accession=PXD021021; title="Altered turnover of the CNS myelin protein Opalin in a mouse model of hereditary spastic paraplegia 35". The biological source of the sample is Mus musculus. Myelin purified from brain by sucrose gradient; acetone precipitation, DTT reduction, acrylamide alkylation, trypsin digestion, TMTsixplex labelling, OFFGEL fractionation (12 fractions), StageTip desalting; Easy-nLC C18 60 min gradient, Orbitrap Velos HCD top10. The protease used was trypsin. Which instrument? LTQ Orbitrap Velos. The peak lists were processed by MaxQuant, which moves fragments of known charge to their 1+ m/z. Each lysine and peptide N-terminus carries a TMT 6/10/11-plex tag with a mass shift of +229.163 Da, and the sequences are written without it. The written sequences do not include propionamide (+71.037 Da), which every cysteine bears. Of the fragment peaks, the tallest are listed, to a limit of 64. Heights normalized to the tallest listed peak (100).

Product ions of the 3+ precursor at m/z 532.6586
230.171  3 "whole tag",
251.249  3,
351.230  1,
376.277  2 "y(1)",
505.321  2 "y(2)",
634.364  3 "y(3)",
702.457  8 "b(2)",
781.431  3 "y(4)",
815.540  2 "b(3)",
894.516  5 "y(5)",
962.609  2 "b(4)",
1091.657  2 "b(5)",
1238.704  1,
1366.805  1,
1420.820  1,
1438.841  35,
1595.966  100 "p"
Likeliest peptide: KDLFEEK
Probability: 50%
Alternatives: KDIFEEK (50%)
I/L variants: identical fragment masses.
Observed mass: 1594.954 Da